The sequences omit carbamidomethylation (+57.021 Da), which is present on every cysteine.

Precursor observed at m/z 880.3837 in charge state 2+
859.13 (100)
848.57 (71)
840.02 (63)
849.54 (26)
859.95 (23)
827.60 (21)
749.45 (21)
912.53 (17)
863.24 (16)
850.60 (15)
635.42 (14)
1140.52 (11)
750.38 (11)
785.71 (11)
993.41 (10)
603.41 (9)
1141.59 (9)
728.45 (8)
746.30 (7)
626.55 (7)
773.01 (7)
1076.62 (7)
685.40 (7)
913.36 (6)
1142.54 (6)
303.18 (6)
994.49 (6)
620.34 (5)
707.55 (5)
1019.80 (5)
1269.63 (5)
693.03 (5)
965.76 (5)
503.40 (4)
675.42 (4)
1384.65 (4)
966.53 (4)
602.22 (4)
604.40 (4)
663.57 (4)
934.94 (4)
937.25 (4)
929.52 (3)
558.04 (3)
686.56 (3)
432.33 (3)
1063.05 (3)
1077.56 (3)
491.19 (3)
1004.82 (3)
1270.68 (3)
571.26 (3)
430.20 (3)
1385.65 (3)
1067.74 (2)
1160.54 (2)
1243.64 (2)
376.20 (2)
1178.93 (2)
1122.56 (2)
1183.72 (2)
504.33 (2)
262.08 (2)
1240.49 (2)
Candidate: [+43.0058]-FNADEFEDM[+15.9949]VAEKR, probability 0.85; alternatively another sequence or form, probability 0.15
PTMs: carbamylation on the N-terminus and oxidation on M9; Molecular formula: C74H110N20O28S; Monoisotopic mass: 1758.7519 Da; Backbone bonds with an ion: 10 of 13; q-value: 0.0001
Peak assignments:
859.13 (100) n/a
848.57 (71) n/a
840.02 (63) n/a
849.54 (26) n/a
859.95 (23) n/a
827.60 (21) n/a
749.45 (21) y6
912.53 (17) n/a
863.24 (16) n/a
850.60 (15) n/a
635.42 (14) y10++
1140.52 (11) y9
750.38 (11) n/a
785.71 (11) y13++
993.41 (10) y8
603.41 (9) b5-NH3
1141.59 (9) y9 M+1
728.45 (8) y12++
746.30 (7) n/a
626.55 (7) n/a
773.01 (7) n/a
1076.62 (7) n/a
685.40 (7) n/a
913.36 (6) n/a
1142.54 (6) n/a
303.18 (6) y2
994.49 (6) y8 M+1
620.34 (5) b5
707.55 (5) n/a
1019.80 (5) n/a
1269.63 (5) y10
693.03 (5) y11++
965.76 (5) n/a
503.40 (4) y4
675.42 (4) n/a
1384.65 (4) y11
966.53 (4) n/a
602.22 (4) n/a
604.40 (4) b5-NH3 M+1
663.57 (4) n/a
934.94 (4) n/a
937.25 (4) n/a
929.52 (3) n/a
558.04 (3) n/a
686.56 (3) n/a
432.33 (3) y3
1063.05 (3) n/a
1077.56 (3) n/a
491.19 (3) b4
1004.82 (3) n/a
1270.68 (3) y10 M+1
571.26 (3) n/a
430.20 (3) n/a
1385.65 (3) y11 M+1
1067.74 (2) n/a
1160.54 (2) n/a
1243.64 (2) n/a
376.20 (2) b3
1178.93 (2) n/a
1122.56 (2) y9-H2O
1183.72 (2) n/a
504.33 (2) y4 M+1
262.08 (2) n/a
1240.49 (2) b10-NH3

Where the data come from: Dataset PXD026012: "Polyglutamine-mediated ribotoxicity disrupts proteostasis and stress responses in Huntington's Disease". Species listed for the study: Homo sapiens and Mus musculus. Experimental condition: method: CID, ion trap MS/MS peak list (MaxQuant). Enzymatic digestion was performed using trypsin. Fragment tolerance: 0.5 m/z.